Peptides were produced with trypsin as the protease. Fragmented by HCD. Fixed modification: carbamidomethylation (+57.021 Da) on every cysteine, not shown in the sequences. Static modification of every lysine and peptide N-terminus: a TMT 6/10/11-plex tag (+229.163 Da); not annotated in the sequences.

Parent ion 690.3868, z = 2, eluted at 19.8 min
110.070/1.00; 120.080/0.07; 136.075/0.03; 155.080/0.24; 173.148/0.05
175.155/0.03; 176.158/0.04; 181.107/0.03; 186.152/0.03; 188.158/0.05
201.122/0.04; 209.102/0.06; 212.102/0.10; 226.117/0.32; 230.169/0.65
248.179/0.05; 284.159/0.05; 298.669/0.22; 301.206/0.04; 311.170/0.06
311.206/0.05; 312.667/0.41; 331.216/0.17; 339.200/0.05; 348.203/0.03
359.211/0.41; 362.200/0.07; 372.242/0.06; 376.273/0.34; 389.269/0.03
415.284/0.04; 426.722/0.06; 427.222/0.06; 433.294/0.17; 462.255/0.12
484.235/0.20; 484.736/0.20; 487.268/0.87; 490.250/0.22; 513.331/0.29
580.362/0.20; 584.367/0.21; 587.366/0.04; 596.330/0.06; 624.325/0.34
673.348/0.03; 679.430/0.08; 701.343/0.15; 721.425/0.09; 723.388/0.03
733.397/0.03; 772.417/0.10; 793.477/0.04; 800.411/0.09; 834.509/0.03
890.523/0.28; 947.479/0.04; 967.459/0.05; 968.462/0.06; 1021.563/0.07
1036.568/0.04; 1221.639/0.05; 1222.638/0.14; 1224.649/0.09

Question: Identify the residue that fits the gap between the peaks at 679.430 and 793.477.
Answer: Difference 114.047, in line with asparagine (N) (residue mass 114.043).

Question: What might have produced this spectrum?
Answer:
* EMPNVFGK (confidence 99%)

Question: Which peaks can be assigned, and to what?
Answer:
  120.080 imm. F
  230.169 tag ion
  311.170 internal-PNV
  331.216 a1
  359.211 b1
  376.273 y1
  415.284 y2-18
  433.294 y2
  462.255 a2
  490.250 b2
  580.362 y3
  673.348 a4
  679.430 y4
  701.343 b4
  772.417 a5
  793.477 y5
  800.411 b5
  890.523 y6
  947.479 b6
  1021.563 y7

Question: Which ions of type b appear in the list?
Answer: b1, b2, b4, b5 and b6.

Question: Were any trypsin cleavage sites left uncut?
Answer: Count: 0.